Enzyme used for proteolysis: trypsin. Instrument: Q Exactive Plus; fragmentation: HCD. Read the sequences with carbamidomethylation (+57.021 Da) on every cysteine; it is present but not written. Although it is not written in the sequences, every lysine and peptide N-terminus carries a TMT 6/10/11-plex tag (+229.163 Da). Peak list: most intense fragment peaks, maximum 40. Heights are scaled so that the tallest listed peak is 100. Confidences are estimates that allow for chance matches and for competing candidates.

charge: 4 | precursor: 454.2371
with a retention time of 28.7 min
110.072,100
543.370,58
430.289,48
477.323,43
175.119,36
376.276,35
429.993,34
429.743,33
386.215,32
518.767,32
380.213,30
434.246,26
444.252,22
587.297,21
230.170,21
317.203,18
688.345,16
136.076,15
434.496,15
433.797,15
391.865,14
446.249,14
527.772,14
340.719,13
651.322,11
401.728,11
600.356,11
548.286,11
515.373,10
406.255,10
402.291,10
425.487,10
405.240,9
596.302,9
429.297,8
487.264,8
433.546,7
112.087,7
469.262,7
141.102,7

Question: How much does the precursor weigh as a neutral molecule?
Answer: In daltons, 1812.919, from (m/z − 1.00728) × 4.

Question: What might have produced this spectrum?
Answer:
1) SLLHEQPRGT[Phospho]PNR | near certain

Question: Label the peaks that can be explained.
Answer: 110.072 (Imm-H), 543.370 (b3), 430.289 (b2), 175.119 (y1), 429.993 (prec-98(4+) isotope), 429.743 (prec-98(4+)), 386.215 (y3), 518.767 (y9-98(2+)), 587.297 (y10-98(2+)), 230.170 (whole tag), 317.203 (b1), 340.719 (b4(2+)), 515.373 (a3), 402.291 (a2), 405.240 (b5(2+)), 112.087 (Imm-R-17)

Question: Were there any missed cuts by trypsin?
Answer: Missed cleavage count: 1; located after R8.

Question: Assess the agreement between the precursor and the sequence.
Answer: Compared with the calculated m/z (454.2372), the error amounts to -0.3 ppm.